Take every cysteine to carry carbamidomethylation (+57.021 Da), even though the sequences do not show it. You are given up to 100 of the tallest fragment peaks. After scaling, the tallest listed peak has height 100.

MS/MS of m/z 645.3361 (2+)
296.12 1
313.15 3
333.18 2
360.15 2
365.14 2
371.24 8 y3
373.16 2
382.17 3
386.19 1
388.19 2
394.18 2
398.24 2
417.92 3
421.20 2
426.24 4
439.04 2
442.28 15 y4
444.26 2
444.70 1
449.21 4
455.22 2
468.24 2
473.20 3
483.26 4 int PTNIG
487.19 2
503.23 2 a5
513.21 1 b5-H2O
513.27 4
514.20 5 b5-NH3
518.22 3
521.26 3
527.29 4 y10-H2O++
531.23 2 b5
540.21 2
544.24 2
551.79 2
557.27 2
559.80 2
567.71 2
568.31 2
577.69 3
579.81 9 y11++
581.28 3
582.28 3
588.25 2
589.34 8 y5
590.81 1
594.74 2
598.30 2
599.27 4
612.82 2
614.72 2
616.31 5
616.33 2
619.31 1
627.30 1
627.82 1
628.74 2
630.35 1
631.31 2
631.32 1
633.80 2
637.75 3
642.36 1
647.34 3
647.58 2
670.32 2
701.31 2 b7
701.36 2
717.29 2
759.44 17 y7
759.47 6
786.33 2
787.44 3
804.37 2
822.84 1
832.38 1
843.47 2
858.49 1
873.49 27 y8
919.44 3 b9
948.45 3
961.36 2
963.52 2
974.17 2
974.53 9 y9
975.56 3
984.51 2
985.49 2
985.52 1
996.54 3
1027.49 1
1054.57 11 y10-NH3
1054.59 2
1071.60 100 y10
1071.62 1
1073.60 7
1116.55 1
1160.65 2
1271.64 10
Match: MSPTNIGFAPVR
Match confidence: firm
Runners-up: none close
Modifications: none | Chemical formula: C57H92N16O16S | Monoisotopic mass: 1288.6598 Da | Precursor mass error: -1.7 ppm | Explained intensity: 54% | Cleavages seen: 8 of 11 | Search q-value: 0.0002 | Observed mass: 1288.658 Da

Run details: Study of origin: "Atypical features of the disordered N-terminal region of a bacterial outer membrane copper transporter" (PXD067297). organism=Caulobacter vibrioides NA1000. Experimental condition: strain: NA1000; medium: PYE. The digest was prepared with trypsin. MS instrument: timsTOF Pro.